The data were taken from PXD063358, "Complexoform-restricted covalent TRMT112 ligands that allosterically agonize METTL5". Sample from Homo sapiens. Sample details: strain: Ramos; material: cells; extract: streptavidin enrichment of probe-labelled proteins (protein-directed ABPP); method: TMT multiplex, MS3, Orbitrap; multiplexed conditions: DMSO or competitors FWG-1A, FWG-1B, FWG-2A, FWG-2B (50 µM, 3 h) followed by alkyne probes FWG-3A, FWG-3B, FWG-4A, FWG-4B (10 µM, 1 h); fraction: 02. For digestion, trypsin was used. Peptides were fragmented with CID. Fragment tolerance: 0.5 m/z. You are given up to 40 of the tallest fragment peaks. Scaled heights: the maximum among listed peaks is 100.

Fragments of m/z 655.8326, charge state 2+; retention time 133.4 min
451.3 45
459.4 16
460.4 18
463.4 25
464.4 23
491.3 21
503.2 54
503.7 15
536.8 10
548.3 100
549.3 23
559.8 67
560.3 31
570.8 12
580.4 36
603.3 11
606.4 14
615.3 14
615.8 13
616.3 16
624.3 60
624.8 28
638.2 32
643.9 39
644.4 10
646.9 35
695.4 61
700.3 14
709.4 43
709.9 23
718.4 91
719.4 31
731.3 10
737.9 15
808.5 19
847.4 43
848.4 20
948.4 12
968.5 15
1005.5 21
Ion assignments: [(451.3, "y1"), (503.2, "b5"), (570.8, "y7^2"), (580.4, "y2"), (606.4, "y8^2"), (616.3, "b6"), (646.9, "precursor-18^2"), (695.4, "y3"), (731.3, "b7"), (808.5, "y4"), (968.5, "y5")]
Match: VAGDC[Carbamidomethyl]LDEK[TMTpro], 0.99
Calculated monoisotopic mass: 1309.6509 Da
Share of listed intensity explained: 27%
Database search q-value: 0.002
Protein match: Leucine-rich repeat-containing protein 59 (LRRC59, Q96AG4)
Residues: 127-135
Species: Homo sapiens